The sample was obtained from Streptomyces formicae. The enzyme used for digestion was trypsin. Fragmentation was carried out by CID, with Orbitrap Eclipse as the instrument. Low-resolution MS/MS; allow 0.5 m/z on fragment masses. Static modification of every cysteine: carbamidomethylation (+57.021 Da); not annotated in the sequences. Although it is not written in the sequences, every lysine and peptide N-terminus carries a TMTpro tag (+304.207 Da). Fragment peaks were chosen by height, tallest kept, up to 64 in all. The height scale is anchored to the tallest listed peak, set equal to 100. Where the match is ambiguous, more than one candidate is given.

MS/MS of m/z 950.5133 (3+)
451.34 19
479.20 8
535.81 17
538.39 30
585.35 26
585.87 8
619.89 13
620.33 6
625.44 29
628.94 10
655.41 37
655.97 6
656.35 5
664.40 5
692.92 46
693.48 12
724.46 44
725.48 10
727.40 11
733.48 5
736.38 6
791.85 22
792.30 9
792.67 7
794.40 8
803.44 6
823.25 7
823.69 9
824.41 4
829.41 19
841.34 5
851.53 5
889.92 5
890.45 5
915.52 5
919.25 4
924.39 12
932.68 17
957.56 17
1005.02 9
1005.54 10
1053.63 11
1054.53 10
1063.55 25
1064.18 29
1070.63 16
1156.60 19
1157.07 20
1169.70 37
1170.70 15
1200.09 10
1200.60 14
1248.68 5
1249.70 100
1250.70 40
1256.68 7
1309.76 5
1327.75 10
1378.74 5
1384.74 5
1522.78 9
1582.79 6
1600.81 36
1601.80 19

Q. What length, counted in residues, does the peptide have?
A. It has 21 residues.

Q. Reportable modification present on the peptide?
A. No, nothing to report.

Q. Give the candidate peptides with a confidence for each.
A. AGFDVYIVSAGSEPVTEVWSK
Assignment confidence: 99%
Other contenders: none close

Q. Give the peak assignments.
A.
y8: 1249.70
b11++: 692.92
y3: 724.46
y8 isotope: 1250.70
b8: 1169.70
b10-H2O++: 655.41
b13: 1600.81
y2: 538.39
y8++: 625.44
b8++: 585.35
b18++: 1063.55
b13-H2O++: 791.85
b19++: 1157.07
b13 isotope: 1601.80
y1: 451.34
b6: 957.56
b7++: 535.81
b7: 1070.63
b8 isotope: 1170.70
b12-H2O++: 727.40
y6: 1053.63
y3 isotope: 725.48
b9++: 628.94
b10: 1327.75
b20++ or y19-H2O++: 1200.09
y4: 823.69
y11: 1522.78
b17-H2O++: 1005.02
b5: 794.40
b9: 1256.68
b12++: 736.38
b13-H2O: 1582.79
b11: 1384.74
y9: 1378.74
b10++: 664.40
b10-H2O: 1309.76
y10++: 733.48

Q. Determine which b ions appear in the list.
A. b5, b6, b7, b8, b9, b10, b11, b12, b13, b18 and b19.

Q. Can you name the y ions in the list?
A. y1, y2, y3, y4, y6, y8, y9, y10 and y11.